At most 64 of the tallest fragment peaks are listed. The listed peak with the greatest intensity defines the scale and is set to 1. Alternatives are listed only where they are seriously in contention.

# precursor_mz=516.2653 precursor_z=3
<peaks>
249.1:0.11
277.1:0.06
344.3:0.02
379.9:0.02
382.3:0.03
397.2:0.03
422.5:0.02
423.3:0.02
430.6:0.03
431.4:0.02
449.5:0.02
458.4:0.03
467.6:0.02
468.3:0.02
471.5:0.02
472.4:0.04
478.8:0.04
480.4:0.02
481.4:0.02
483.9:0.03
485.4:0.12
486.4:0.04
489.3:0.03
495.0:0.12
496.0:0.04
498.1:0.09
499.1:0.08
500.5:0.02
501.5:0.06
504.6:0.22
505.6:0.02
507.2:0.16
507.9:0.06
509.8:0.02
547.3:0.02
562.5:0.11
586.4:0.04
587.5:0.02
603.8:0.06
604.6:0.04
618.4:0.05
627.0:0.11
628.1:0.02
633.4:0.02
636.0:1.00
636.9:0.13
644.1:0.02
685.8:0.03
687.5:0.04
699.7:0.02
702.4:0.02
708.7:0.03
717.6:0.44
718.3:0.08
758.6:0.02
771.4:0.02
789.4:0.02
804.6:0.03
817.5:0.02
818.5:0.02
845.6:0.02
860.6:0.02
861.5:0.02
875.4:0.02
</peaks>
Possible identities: {"LYM(ox)DYSATTPIKK": 0.99}
Modified residues: oxidation on M3
Chemical formula: C70H111N15O22S
Calculated mass: 1545.7749 Da
Precursor mass error: -0.5 ppm
Cleavages seen: 9 of 12
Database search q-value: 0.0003
Measured neutral mass: 1545.774 Da
Stretches of unproven order: P10-K13
Explained peaks: 249.1 a2 | 277.1 b2 | 379.9 y7++ | 423.3 y8++ | 485.4 y4 | 486.4 y4 M+1 | 504.6 y9++ | 562.5 y10++ | 586.4 y5 | 587.5 y5 M+1 | 627.0 y11-H2O++ | 636.0 y11++ | 687.5 y6 | 717.6 y12++ | 758.6 y7 | 789.4 b6

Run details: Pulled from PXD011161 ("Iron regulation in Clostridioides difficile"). Species sampled: Clostridioides difficile 050-P50-2011. Sample details: material: cells (cytoplasmic proteome); genotype: wild type; treatment: low iron; dose: 0.2 µM iron; time: exponential growth phase; medium: Clostridium difficile minimal medium (CDMM). The digest was prepared with trypsin. The peptide ions were fragmented by CID; the mass spectrometer was LTQ Orbitrap Elite. Fragment tolerance: 0.5 m/z.